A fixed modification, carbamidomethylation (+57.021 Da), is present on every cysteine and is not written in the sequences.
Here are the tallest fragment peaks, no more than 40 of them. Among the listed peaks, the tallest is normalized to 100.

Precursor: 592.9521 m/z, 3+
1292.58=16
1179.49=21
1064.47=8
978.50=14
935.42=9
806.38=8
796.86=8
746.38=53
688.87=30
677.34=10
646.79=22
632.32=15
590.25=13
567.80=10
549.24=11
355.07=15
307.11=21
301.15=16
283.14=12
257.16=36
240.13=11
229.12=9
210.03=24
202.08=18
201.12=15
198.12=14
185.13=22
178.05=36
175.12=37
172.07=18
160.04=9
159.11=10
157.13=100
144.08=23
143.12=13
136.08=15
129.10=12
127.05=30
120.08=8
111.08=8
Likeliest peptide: AINSVLDEEEKCVDR
P(correct): 99%
Modifications: only the fixed ones | Elemental formula: C72H121N21O29S | Matched intensity: 40% | Bond coverage: 9 of 14 | Residues the ladder does not order: A1-I2, N3-V5, C12-D14
Fragment ions:
1292.58=16 [y10]
1179.49=21 [y9]
1064.47=8 [y8]
978.50=14 [unknown]
935.42=9 [y7]
806.38=8 [y6]
796.86=8 [y13^2]
746.38=53 [unknown]
688.87=30 [unknown]
677.34=10 [y5]
646.79=22 [y10^2]
632.32=15 [unknown]
590.25=13 [y9^2]
567.80=10 [unknown]
549.24=11 [y4]
355.07=15 [unknown]
307.11=21 [unknown]
301.15=16 [internal NSV]
283.14=12 [internal NSV-H2O]
257.16=36 [unknown]
240.13=11 [unknown]
229.12=9 [unknown]
210.03=24 [unknown]
202.08=18 [unknown]
201.12=15 [unknown]
198.12=14 [unknown]
185.13=22 [b2]
178.05=36 [unknown]
175.12=37 [y1]
172.07=18 [unknown]
160.04=9 [unknown]
159.11=10 [unknown]
157.13=100 [a2]
144.08=23 [unknown]
143.12=13 [unknown]
136.08=15 [unknown]
129.10=12 [unknown]
127.05=30 [unknown]
120.08=8 [unknown]
111.08=8 [unknown]

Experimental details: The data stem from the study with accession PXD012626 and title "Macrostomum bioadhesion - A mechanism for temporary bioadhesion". In terms of species, the sample is from Macrostomum lignano. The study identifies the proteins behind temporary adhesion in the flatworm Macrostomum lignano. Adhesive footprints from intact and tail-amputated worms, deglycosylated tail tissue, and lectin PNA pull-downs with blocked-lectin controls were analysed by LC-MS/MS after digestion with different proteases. The sample: strain: DV1; material: adhesive footprints. Proteolysis was carried out with trypsin. Mass spectrometer Q Exactive, fragmentation HCD.